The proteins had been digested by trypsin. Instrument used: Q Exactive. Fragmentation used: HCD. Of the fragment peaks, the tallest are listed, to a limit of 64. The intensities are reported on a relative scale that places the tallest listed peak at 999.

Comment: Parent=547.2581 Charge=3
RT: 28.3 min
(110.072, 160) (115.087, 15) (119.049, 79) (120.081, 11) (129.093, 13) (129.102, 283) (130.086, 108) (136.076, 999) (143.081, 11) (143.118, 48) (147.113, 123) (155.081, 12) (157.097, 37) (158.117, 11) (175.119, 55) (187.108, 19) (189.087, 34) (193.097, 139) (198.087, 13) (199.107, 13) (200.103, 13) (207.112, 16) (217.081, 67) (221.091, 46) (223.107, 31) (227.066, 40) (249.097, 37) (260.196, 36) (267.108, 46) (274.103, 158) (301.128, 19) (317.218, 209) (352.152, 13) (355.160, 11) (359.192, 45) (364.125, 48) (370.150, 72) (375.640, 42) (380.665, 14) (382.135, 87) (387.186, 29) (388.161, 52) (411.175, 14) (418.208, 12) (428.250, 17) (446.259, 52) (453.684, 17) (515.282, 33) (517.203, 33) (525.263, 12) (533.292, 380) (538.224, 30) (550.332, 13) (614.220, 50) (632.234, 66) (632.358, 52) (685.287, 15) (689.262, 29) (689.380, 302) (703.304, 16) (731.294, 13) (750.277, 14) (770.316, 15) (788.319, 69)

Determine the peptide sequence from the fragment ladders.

The neutral mass is 1638.752 Da for the 3+ precursor at m/z 547.2581.

y ladder, starting at 19.018 for water plus a proton, read from the C-terminus:
y1 147.113: +128.095 = K
y2 260.196: +113.083 = L/I
y3 317.218: +57.022 = G
y4 446.259: +129.041 = E
y5 533.292: +87.033 = S
y6 632.358: +99.066 = V
y7 689.380: +57.022 = G
MH+ exceeds the last y ion by 950.38, corresponding to a gap (residues unknown)

b ions in order from the N-terminus, measured from a proton (1.007):
b? 388.161: +387.154 = a gap (residues unknown)
b? 517.203: +129.042 = E
b? 632.234: +115.031 = D
b? 731.294: +99.060 = V
b? 788.319: +57.025 = G

b 788.319 plus y 689.380 differs from the neutral mass plus two protons by 163.07 = Y

These steps get as far as <gap 387.154>EDVGYGVSEGLK, leaving the gaps open. Read L as L or I.

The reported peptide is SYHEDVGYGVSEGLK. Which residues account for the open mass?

The gap of 387.154 is SYH, calculated 387.154.
The peptide's calculated mass is 1638.753 Da.

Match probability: 0.99
Assigned peaks:
147.113,y1 +K
260.196,y2 +L
317.218,y3 +G
446.259,y4 +E
533.292,y5 +S
632.358,y6 +V
689.380,y7 +G
388.161,b3 +SYH
517.203,b4 +E
632.234,b5 +D
731.294,b6 +V
788.319,b7 +G
129.102,y1-H2O
130.086,y1-NH3
428.250,y4-H2O
515.282,y5-H2O
418.208,y8-NH3++
370.150,b3-H2O
614.220,b5-H2O
770.316,b7-H2O
223.107,a2
703.304,a6
157.097,int. VG
187.108,int. VS
189.087,int. SE-CO
193.097,int. GY-CO
217.081,int. SE
221.091,int. GY
249.097,int. HE-H2O
267.108,int. HE
274.103,int. SEG
301.128,int. YH
364.125,int. HED-H2O
382.135,int. HED
387.186,int. SEGL
110.072,imm. H
136.076,imm. Y